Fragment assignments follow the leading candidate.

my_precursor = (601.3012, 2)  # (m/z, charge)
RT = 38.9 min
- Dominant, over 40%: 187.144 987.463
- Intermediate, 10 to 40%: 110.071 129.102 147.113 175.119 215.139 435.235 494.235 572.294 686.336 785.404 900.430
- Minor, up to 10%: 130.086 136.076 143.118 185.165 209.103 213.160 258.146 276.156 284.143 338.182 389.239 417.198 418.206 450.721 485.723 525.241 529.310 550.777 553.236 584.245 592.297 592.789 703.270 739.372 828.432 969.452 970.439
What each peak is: 175.12 y1 +R | 338.18 y2 +Y | 435.24 y3 +P | 572.29 y4 +H | 686.34 y5 +N | 785.40 y6 +V | 900.43 y7 +D | 450.72 y7 2+ | 987.46 y8 +S | 494.24 y8 2+ | 550.78 y9 2+ +L | 215.14 b2 +TL | 417.20 b4 +SD | 418.21 y3-NH3 | 969.45 y8-H2O | 970.44 y8-NH3 | 485.72 y8-NH3 2+ | 187.14 a2 | 592.30 p-H2O 2+ | 592.79 p-NH3 2+ | 110.07 imm(H) | 136.08 imm(Y)
Ranked matches: {"TLSDVNHPYR": "99%"}
Calculated mass: 1200.5887 Da
Intensity explained: 79%
Bonds covered: 9 of 9
Organism: Dehalobacter restrictus
Precursor neutral mass: 1200.588 Da
Residues whose order the peaks leave open: none

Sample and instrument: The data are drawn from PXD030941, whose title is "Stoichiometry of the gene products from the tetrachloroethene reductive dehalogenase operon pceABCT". The sample under study is from Dehalobacter restrictus. The sample was digested using trypsin. Spectra were acquired by HCD fragmentation; the instrument was Orbitrap Exploris 480.